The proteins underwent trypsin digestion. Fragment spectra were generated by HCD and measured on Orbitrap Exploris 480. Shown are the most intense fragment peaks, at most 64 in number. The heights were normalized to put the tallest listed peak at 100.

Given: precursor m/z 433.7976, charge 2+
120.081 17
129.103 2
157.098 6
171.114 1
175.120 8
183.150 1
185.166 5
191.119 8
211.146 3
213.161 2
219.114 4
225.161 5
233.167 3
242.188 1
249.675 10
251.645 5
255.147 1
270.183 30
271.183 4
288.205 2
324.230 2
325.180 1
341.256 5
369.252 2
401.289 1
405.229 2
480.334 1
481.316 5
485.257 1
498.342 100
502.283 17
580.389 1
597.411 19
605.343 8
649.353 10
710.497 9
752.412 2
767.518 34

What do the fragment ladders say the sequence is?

Precursor neutral mass is 865.581 Da (m/z 433.7976, charge state 2+).

y-ion ladder, read starting at the C-terminus, from H2O plus a proton (19.018):
y1 175.120: +156.102 = R
y2 288.205: +113.085 = L/I
y3 401.289: +113.084 = L/I
y4 498.342: +97.053 = P
y5 597.411: +99.069 = V
y6 710.497: +113.086 = L/I
y7 767.518: +57.021 = G
Subtract the last y ion from the whole peptide (MH+): 99.07 = V

Beginning at a proton (1.007), read the b ions from the N-terminus:
b ion 157.098: +156.091 = a gap (could be R, or G + V, in either order)
b ion 270.183: +113.085 = L/I
b ion 369.252: +99.069 = V

Answer: the peptide is VGLVPILR, with calculated mass 865.575 Da. The masses do not tell L from I, so that choice is not read from the ladders.

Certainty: very strong
Fragment assignments: 129.103 a2, 157.098 b2, 171.114 int. GL, 175.120 y1, 183.150 int. PI-CO, 185.166 int. LV-CO, 211.146 int. PI, 213.161 int. LV, 242.188 a3, 249.675 y4^2+, 270.183 b3, 288.205 y2, 324.230 int. PIL, 341.256 a4, 369.252 b4, 401.289 y3, 480.334 y4-H2O, 481.316 y4-NH3, 498.342 y4, 580.389 y5-NH3, 597.411 y5, 710.497 y6, 767.518 y7